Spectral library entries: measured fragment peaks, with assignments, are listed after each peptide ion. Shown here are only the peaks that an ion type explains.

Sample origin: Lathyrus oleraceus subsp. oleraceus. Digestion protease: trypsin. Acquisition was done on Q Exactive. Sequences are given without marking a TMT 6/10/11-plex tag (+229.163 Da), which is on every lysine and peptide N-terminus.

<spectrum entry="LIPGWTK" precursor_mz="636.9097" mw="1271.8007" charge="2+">
<mzs>230.170 315.259 341.161 343.254 376.275 428.343 456.338 477.323 663.407 720.423 799.467 817.476 930.558 1272.803</mzs>
<intensities>1.00 0.35 0.04 0.80 0.28 0.12 0.29 0.17 0.07 0.12 0.04 0.60 0.03 0.11</intensities>
<ion>"cleaved tag" "a1" "internal PGW" "b1" "y1" "a2" "b2" "y2" "y3" "y4" "y5-H2O" "y5" "y6" "p"</ion>
</spectrum>
Match confidence: firm, 99%

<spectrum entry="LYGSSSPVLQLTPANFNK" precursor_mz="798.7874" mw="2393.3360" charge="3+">
<mzs>136.076 169.097 169.133 197.128 230.170 242.150 283.140 343.254 376.275 490.318 506.317 563.339 637.386 650.370 719.392 737.403 751.430 796.439 806.424 822.468 824.434 919.519 992.561 1020.558 1133.645 1261.698</mzs>
<intensities>0.20 0.11 0.20 0.18 0.66 0.18 0.12 0.22 0.25 0.34 0.17 0.20 0.23 0.26 0.17 0.33 0.28 0.23 0.90 0.15 0.98 0.85 0.29 1.00 0.27 0.12</intensities>
<ion>"imm(Y)" "internal PA" "internal PV-CO" "internal PV" "cleaved tag" "internal LQ" "internal PAN" "b1" "y1" "y2" "b2" "b3" "y3" "b4" "b5-H2O" "b5" "y4" "a6" "b6-H2O" "y5" "b6" "y6" "a8" "b8" "b9" "b10"</ion>
</spectrum>
Match confidence: firm, 98%

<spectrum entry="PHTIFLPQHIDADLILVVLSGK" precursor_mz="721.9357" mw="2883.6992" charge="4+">
<mzs>110.072 120.081 230.170 376.275 433.297 520.329 633.413 825.482 938.566 1163.679 1300.736 1413.832 1528.847 1714.911 1827.991</mzs>
<intensities>0.25 0.15 0.56 0.16 0.47 0.54 0.24 0.24 0.42 0.36 0.24 0.14 0.23 1.00 0.13</intensities>
<ion>"imm(H)" "imm(F)" "cleaved tag" "y1" "y2" "y3" "y4" "b5" "b6" "b8" "b9" "b10" "b11" "b13" "b14"</ion>
</spectrum>
Match confidence: firm, 99%

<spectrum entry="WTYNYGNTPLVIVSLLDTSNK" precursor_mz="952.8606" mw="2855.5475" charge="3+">
<mzs>136.076 183.149 211.144 216.098 230.170 310.212 376.275 416.249 490.319 517.297 577.350 678.398 680.359 766.409 793.425 794.403 906.509 929.471 957.466 1014.488 1019.593 1100.536 1106.626 1128.532 1201.583 1205.694 1211.569 1229.579 1308.609 1421.696 1439.718</mzs>
<intensities>0.12 0.18 0.26 0.05 0.40 0.16 0.17 0.09 0.17 0.12 0.18 0.27 0.14 0.04 0.22 0.45 0.22 0.09 0.30 0.29 0.07 0.04 0.12 0.34 0.08 0.05 0.58 1.00 0.07 0.06 0.11</intensities>
<ion>"imm(Y)" "internal PL-CO" "internal PL" "internal NT" "cleaved tag" "internal PLV" "y1" "b1" "y2" "b2" "y3" "y4" "b3" "a4" "y5" "b4" "y6" "a5" "b5" "b6" "y7" "a7" "y8" "b7" "a8" "y9" "b8-H2O" "b8" "b9-H2O" "b10-H2O" "b10"</ion>
</spectrum>
Match confidence: firm, 99%

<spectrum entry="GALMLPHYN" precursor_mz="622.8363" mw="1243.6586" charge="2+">
<mzs>110.072 133.061 136.076 207.124 230.170 235.119 273.135 279.097 287.191 296.124 301.129 330.234 358.228 398.182 433.182 443.317 471.312 530.236 574.359 602.353 687.440 715.437</mzs>
<intensities>0.13 0.01 0.08 0.13 0.16 0.22 0.02 0.02 0.03 0.03 0.03 0.03 0.17 0.01 0.03 0.07 0.54 0.01 0.11 1.00 0.10 0.63</intensities>
<ion>"imm(H)" "y1" "imm(Y)" "internal PH-CO" "cleaved tag" "internal PH" "internal HY-CO" "y2-NH3" "b1" "y2" "internal HY" "a2" "b2" "internal PHY" "y3" "a3" "b3" "y4" "a4" "b4" "a5" "b5"</ion>
</spectrum>
Match confidence: firm, 99%